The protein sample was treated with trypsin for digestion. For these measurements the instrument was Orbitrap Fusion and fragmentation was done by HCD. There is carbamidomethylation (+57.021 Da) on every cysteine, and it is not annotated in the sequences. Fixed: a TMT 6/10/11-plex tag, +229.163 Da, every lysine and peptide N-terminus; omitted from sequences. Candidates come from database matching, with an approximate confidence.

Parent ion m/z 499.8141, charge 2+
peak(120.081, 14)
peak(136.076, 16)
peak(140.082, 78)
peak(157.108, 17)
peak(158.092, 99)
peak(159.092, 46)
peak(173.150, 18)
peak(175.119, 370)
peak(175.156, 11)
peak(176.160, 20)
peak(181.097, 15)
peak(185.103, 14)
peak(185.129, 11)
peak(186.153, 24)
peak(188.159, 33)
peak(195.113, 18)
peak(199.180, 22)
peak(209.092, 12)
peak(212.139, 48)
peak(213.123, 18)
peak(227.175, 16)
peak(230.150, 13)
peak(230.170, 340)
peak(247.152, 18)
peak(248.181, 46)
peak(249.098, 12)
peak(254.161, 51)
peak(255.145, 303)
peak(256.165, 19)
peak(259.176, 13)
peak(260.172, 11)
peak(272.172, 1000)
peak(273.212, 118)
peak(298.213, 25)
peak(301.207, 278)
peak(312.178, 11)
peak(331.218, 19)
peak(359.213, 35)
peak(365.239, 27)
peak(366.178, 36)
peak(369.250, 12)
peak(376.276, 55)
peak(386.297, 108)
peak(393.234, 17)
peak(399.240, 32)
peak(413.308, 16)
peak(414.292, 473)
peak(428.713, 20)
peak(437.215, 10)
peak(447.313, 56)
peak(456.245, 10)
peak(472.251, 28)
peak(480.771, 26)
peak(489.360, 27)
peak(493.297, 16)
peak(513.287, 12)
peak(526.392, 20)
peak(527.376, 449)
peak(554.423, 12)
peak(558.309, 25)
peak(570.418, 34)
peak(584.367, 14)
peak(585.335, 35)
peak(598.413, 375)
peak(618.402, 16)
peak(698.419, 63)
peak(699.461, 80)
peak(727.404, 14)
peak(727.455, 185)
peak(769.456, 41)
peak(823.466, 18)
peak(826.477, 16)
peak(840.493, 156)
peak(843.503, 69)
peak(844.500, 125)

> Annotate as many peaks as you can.
175.119 (y1 +R), 272.172 (y2 +P), 472.251 (y4 +AE), 585.335 (y5 +I), 698.419 (y6 +L), 301.207 (b1 +A), 414.292 (b2 +L), 527.376 (b3 +I), 598.413 (b4 +A), 727.455 (b5 +E), 157.108 (y1-H2O), 158.092 (y1-NH3), 254.161 (y2-H2O), 255.145 (y2-NH3), 273.212 (a1), 386.297 (a2), 570.418 (a4), 699.461 (a5), 185.129 (int IA), 199.180 (int LI-CO), 227.175 (int LI), 298.213 (int LIA), 230.170 (cleaved tag)

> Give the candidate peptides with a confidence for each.
ALIAEPR
Probability correct: 99%

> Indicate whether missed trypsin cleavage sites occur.
Count: 0.

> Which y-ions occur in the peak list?
y1, y2, y4, y5 and y6.

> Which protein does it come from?
Double zinc ribbon and ankyrin repeat-containing protein 1 (Dzank1, D4A039), residues 529 to 535.

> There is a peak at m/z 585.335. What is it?
Peak m/z 585.335 -> y5: the last 5 residues (IAEPR), charge 1+.